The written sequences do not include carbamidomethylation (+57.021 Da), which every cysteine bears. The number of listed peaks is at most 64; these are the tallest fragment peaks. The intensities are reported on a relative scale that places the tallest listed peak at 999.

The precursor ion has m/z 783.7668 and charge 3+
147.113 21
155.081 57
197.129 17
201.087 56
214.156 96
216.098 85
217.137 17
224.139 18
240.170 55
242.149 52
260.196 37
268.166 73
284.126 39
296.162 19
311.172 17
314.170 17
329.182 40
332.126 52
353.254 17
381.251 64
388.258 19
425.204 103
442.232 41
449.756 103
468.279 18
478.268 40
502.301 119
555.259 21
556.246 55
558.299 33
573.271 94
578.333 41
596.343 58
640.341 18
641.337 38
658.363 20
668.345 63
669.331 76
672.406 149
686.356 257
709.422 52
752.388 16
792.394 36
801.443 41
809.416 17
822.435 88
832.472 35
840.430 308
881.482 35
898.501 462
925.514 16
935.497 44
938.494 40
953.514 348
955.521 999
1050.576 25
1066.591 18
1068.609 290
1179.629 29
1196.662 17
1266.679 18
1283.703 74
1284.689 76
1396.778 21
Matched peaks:
ion	m/z
y1	147.113
y2	260.196
y3	388.258
y4	502.301
y6	672.406
y7	801.443
y8	898.501
y8++	449.756
y9	955.521
y9++	478.268
y10	1068.609
y11	1196.662
y12	1283.703
y13	1396.778
y16++	832.472
b2	242.149
b4	442.232
b5	573.271
b6	686.356
b8	840.430
b9	953.514
b10	1066.591
y8-NH3	881.482
y9-NH3	938.494
y11-NH3	1179.629
y12-NH3	1266.679
b2-H2O	224.139
b3-NH3	296.162
b4-NH3	425.204
b5-H2O	555.259
b5-NH3	556.246
b6-H2O	668.345
b6-NH3	669.331
b9-H2O	935.497
a2	214.156
a6	658.363
a9	925.514
internal PG	155.081
internal AE	201.087
internal SQ	216.098
internal LPG	268.166
internal GPE	284.126
internal LSQ-H2O	311.172
internal IAE	314.170
internal LSQ	329.182
internal AEM	332.126
internal LPGI	381.251
internal PGILS	468.279
internal PGILSQ	596.343
Best candidate: QIAEMLPGILSQLGPEGLNQLK
Reliability: confident
PTMs: none | Theoretical neutral mass: 2348.2774 Da | Error: +0.5 ppm | Share of listed intensity explained: 90% | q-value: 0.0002 | Observed mass: 2348.279 Da

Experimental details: Species listed for the study: Spodoptera frugiperda and Trichoplusia ni. Recorded for this sample: strain: High Five; material: cells; extract: tryptic peptides, high pH reversed-phase prefractionated; method: MaxQuant Andromeda peak list, HCD FTMS. The protease used was trypsin. The peak lists were processed by MaxQuant, which moves fragments of known charge to their 1+ m/z.